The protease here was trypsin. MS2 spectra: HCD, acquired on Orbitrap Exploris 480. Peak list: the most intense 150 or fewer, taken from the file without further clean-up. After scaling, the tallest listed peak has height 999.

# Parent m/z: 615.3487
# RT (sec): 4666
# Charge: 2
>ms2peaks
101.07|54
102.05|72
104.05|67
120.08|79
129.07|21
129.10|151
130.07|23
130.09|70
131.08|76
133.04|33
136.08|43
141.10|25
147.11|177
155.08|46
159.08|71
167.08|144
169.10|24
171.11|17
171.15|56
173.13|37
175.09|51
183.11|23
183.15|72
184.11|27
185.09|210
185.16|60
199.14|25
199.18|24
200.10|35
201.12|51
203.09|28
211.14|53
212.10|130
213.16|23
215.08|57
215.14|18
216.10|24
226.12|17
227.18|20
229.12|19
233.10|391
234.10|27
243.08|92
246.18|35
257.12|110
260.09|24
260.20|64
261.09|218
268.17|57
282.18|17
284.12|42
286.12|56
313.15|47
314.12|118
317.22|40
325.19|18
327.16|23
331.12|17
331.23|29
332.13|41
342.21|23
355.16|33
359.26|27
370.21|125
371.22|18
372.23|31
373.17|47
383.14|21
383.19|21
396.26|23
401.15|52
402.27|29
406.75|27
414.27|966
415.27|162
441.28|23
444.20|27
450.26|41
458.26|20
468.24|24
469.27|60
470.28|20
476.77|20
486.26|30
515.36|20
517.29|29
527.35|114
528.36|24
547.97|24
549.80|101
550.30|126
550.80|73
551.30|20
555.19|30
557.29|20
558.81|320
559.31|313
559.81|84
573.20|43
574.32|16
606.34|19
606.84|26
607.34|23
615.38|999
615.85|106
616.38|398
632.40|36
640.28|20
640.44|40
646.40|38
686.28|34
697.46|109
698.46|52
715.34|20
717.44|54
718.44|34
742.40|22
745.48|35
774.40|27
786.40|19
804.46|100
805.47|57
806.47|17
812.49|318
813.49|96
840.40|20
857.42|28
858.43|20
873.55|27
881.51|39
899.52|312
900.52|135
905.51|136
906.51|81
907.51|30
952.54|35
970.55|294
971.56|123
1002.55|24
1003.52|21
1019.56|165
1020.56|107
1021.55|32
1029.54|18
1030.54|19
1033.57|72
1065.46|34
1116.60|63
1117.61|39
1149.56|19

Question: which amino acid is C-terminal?
Lysine, written K.

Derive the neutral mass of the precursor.
The m/z less the proton mass (1.00728), all multiplied by 2, is 1228.683 Da.

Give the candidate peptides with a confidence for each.
IPNTSAMLAALK - firm

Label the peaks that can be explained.
104.05  imm. M
129.10  y1-H2O
130.09  y1-NH3
147.11  y1
183.15  a2
211.14  b2
260.20  y2
313.15  internal PNT
325.19  b3
331.23  y3
402.27  y4
515.36  y5
549.80  y11-H2O^2
550.30  y11-NH3^2
550.80  y11-NH3^2 iso1
551.30  y11-NH3^2 iso2
558.81  y11^2
559.31  y11^2 iso1
559.81  y11^2 iso2
715.34  b7
717.44  y7
718.44  y7 iso1
804.46  y8
805.47  y8 iso1
806.47  y8 iso2
905.51  y9
906.51  y9 iso1
1019.56  y10
1020.56  y10 iso1
1021.55  y10 iso2
1116.60  y11
1117.61  y11 iso1

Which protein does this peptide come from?
Dipeptidyl-peptidase (BILFYP9_01284, A0A6N2T0D2, Bacteroides intestinalis), residues 409 to 420 (not unique: other genes encoding it, 7).

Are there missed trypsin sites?
No.

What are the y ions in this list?
y1, y2, y3, y4, y5, y7, y8, y9, y10 and y11.

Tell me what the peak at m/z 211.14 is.
Assignment for m/z 211.14: b2, i.e. the first 2 residues (IP), charge 1+.